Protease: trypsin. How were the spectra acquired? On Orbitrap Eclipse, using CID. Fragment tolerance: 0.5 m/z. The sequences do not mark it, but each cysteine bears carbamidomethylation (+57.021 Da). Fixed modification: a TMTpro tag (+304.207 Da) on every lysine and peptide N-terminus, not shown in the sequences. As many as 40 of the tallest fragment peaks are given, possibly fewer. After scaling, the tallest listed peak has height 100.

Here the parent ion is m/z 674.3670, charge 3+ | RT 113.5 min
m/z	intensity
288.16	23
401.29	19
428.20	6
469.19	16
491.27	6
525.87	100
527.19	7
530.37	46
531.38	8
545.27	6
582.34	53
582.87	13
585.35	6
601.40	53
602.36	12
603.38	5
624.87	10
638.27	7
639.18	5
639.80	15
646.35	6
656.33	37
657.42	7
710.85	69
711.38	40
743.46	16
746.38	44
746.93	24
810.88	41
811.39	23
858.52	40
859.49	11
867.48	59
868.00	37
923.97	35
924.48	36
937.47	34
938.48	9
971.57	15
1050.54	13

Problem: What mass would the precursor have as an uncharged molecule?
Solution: The expression (m/z − 1.00728) × 3 evaluates to 2020.079 Da.

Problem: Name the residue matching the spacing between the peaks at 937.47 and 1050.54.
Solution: The interval measures 113.07 and matches leucine or isoleucine (L/I), residue mass 113.08.

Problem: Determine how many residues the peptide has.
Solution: A total of 15 residues.

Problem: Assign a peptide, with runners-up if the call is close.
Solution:
- WSTEEILDAAAELLR 99%

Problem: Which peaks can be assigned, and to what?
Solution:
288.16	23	y2
401.29	19	y3
428.20	6	?
469.19	16	?
491.27	6	b1
525.87	100	?
527.19	7	?
530.37	46	y4
531.38	8	y4 13C
545.27	6	?
582.34	53	b7 2+
582.87	13	?
585.35	6	?
601.40	53	y5
602.36	12	y5 13C
603.38	5	?
624.87	10	?
638.27	7	?
639.18	5	?
639.80	15	b8 2+
646.35	6	?
656.33	37	?
657.42	7	?
710.85	69	b10 2+
711.38	40	?
743.46	16	y7
746.38	44	b11 2+
746.93	24	?
810.88	41	b12 2+
811.39	23	?
858.52	40	y8
859.49	11	y8 13C
867.48	59	b13 2+
868.00	37	?
923.97	35	?
924.48	36	b14 2+
937.47	34	b5
938.48	9	b5 13C
971.57	15	y9
1050.54	13	b6

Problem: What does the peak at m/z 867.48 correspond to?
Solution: m/z 867.48 is labelled b13 2+, which refers to the first 13 residues (WSTEEILDAAAEL), charge 2+.

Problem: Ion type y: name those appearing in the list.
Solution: y2, y3, y4, y5, y7, y8 and y9.

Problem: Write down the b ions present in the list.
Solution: b1, b5, b6, b7, b8, b10, b11, b12, b13 and b14.